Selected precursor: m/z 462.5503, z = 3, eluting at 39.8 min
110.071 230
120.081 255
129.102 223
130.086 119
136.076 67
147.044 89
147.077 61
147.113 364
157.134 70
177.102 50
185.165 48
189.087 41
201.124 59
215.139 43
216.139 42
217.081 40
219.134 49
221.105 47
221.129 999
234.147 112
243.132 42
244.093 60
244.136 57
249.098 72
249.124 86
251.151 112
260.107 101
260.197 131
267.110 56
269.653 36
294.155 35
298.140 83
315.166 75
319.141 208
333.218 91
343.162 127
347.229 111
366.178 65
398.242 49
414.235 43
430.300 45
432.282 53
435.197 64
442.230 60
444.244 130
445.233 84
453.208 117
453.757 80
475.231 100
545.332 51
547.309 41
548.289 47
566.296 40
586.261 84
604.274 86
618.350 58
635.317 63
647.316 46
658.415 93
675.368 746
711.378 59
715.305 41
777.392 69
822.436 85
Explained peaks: Imm-H (110.071); Imm-Y (136.076); b2 (251.151); y2 (319.141); b3 (366.178); b4-18 (435.197); b4 (453.208); y4 (475.231); b5-18 (548.289); b5 (566.296); y5-18 (586.261); y5 (604.274); b6-18 (635.317); y6-18 (715.305)
Proposed sequence: LHDSISEEGVHY 99%
Modified residues: none
Explained intensity: 19%
Bond coverage: 7 of 11
Protein: Calcium/calmodulin-dependent protein kinase type II delta 1 chain (camk2d1, Q6DEH3)
Location: 75-86
Organism: Danio rerio
Precursor neutral mass: 1384.629 Da
Peptide ends: one end was not made by the enzyme
Order taken from the database: L1-H2, S6-E7, G9-V10, H11-Y12

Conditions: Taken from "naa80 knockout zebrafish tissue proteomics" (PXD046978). Taxonomy: Danio rerio. Tissue lysis in NP-40 buffer, reduction/alkylation, protein aggregation capture on magnetic beads, trypsin/LysC digestion, C18 desalting; nanoLC 50 cm C18, 195 min gradient, Orbitrap Exploris 480 DDA Top15 HCD. The sample: material: gut; genotype: wild type. Protease: trypsin. The measurements used Orbitrap Exploris 480 as the mass spectrometer and HCD for fragmentation.